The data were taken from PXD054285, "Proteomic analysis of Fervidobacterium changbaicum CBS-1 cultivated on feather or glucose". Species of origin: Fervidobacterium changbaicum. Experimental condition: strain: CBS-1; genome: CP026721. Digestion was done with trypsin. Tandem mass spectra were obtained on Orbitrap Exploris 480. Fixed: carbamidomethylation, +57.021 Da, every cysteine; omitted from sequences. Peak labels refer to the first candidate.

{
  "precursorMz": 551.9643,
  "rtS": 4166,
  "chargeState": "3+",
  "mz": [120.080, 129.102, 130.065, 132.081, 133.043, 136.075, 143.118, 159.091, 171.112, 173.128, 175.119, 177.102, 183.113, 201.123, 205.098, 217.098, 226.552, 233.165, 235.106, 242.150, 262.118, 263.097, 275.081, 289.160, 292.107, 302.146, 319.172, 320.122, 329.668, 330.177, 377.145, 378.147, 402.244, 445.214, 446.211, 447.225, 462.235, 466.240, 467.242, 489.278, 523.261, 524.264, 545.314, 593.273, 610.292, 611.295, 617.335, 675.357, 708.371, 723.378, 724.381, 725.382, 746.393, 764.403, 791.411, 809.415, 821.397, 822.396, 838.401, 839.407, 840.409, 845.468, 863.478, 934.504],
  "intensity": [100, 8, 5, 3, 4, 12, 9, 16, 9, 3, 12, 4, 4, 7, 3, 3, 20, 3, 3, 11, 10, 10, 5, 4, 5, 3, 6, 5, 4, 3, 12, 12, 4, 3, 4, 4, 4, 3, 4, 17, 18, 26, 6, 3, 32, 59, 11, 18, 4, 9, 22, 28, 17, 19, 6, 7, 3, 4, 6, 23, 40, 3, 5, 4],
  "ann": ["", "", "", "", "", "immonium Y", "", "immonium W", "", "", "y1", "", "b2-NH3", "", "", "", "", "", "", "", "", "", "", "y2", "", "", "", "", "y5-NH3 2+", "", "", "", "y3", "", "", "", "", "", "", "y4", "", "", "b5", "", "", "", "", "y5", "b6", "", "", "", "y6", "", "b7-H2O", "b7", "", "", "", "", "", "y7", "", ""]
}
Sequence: KATMIYTVAWSINR
Confidence in the match: high
Formula: C75H120N20O20S; Calculated mass: 1652.8708 Da; Precursor error: +0.1 ppm; Explained intensity: 18%; Bonds covered: 9 of 13; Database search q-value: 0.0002; From protein: ABC transporter substrate-binding protein (CBS1_05495, A0ABX5QRX1); Neutral mass: 1652.871 Da; Order not shown by the fragments: K1-I5